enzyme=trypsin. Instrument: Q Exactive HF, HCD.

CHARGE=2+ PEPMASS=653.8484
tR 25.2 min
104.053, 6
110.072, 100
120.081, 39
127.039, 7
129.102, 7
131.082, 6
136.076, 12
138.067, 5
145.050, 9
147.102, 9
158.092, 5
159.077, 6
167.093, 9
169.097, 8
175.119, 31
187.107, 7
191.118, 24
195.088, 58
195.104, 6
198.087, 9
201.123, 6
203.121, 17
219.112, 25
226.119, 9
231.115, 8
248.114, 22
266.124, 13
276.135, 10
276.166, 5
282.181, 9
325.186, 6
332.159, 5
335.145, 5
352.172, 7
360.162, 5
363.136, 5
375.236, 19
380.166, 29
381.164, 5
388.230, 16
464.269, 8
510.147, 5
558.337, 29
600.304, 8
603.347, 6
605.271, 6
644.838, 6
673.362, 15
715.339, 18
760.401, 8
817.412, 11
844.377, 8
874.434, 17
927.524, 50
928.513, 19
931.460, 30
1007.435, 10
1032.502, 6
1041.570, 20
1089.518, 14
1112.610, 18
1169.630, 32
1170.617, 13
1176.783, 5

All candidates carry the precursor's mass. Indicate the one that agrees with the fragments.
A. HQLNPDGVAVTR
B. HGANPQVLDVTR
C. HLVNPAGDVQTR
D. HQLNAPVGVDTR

It is B, HGANPQVLDVTR. The number of matched b and y ions is 6 for A, 13 for B, 4 for C and 6 for D.

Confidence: 99%
Ion assignments: 110.072 [H immonium]; 158.092 [y1-17]; 167.093 [a2]; 175.119 [y1]; 195.088 [b2]; 201.123 [VT internal]; 226.119 [PQ internal]; 248.114 [b3-18]; 266.124 [b3]; 276.166 [y2]; 325.186 [PQV internal]; 352.172 [a4]; 363.136 [b4-17]; 375.236 [y3]; 380.166 [b4]; 464.269 [y8^2]; 603.347 [y5]; 605.271 [b6]; 644.838 [precursor-18^2]; 927.524 [y8]; 1041.570 [y9]; 1112.610 [y10]; 1169.630 [y11]